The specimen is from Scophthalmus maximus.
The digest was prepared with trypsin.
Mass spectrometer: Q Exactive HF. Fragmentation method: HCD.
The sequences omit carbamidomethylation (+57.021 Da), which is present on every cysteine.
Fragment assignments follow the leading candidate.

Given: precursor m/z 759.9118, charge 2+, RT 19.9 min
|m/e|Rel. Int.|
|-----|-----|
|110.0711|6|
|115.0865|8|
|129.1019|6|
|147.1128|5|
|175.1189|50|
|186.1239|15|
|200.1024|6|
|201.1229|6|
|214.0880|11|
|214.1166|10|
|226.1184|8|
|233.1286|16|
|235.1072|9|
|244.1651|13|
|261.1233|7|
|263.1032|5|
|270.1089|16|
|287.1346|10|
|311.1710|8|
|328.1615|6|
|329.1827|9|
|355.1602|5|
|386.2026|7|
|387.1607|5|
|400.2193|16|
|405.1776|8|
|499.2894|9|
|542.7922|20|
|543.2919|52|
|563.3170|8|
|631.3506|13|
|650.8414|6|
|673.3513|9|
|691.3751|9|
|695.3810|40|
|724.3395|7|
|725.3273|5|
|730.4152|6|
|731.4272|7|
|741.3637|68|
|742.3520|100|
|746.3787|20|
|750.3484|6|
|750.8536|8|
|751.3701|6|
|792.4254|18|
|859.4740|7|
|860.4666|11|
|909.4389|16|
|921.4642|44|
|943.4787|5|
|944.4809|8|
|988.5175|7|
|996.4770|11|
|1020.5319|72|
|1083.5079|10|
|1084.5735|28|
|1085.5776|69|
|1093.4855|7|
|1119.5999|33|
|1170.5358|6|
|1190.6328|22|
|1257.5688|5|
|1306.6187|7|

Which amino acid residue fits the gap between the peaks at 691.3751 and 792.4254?
Delta = 101.0503; match: threonine (T) (residue mass 101.0477).

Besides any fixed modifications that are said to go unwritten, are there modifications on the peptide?
None to report.

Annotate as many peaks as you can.
175.1189 is y1, 563.3170 is y5, 691.3751 is y6, 792.4254 is y7, 921.4642 is y8, 1020.5319 is y9, 1119.5999 is y10, 1190.6328 is y11, 201.1229 is b2, 329.1827 is b3, 400.2193 is b4, 499.2894 is b5, 650.8414 is y12-H2O++, 311.1710 is b3-H2O, 287.1346 is internal-SQA, 386.2026 is internal-SQAV

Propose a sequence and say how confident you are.
LSQAVVETQSSTLR (prob. 99%)

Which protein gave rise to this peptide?
Atypical kinase COQ8A, mitochondrial (coq8aa, A0A8D3DAV2), residues 15 to 28 (not unique: other genes encoding it, 1).

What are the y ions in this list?
y1, y5, y6, y7, y8, y9, y10 and y11.

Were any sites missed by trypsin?
The peptide contains none.

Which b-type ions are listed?
b2, b3, b4 and b5.